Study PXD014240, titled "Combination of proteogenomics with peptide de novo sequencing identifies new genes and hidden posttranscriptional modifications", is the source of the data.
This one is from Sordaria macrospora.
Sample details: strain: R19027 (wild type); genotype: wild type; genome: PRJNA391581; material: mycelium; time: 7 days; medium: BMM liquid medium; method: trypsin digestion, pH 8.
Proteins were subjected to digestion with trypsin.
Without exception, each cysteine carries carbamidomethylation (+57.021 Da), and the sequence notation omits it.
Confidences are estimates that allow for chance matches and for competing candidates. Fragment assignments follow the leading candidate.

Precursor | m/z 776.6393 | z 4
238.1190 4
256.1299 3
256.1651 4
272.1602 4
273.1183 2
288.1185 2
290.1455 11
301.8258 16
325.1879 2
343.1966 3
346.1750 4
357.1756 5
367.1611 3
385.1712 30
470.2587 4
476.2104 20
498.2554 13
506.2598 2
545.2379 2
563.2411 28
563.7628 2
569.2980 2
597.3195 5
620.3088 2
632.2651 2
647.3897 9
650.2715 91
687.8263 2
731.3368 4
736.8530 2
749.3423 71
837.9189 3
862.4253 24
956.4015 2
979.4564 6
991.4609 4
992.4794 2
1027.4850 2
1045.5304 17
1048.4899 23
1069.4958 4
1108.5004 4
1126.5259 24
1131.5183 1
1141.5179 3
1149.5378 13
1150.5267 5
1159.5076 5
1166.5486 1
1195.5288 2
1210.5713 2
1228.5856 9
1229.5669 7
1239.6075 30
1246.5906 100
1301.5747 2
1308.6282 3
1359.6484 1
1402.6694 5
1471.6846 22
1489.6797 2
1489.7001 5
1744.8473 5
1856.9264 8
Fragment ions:
y2 290.1455
y4 476.2104
y5 563.2411
y6 650.2715
y7 749.3423
y8 862.4253
y9 991.4609
y10 1048.4899
y11 1149.5378
y12 1246.5906
b10 979.4564
b11 1126.5259
b11^2 563.7628
b12 1239.6075
b12^2 620.3088
b13 1402.6694
b14 1489.7001
b17 1744.8473
y2-NH3 273.1183
y6-H2O 632.2651
y7-H2O 731.3368
y11-H2O 1131.5183
y12-H2O 1228.5856
y12-NH3 1229.5669
b14-H2O 1471.6846
int PTG-H2O 238.1190
int PTG 256.1299
int LAA 256.1651
int SLA 272.1602
int TGE 288.1185
int SLAA 343.1966
int PTGE 385.1712
int PTGEI 498.2554
int PTGEIV 597.3195
Assignment: AVGNLQGHDSFIYSLAALPTGEIVSSGEDR
Confidence: high, 99%
PTMs: none
Chemical formula: C135H211N37O47
Theoretical neutral mass: 3102.5258 Da
Precursor mass error: +0.7 ppm
Intensity explained: 83%
Bonds covered: 16 of 29
From protein: Uncharacterized protein (SMACR_01567, A0A8S9A1I9)
Taxon: Sordaria macrospora
Order not fixed by the main ion series: A1-S10, L15-A17, G27-E28, D29-R30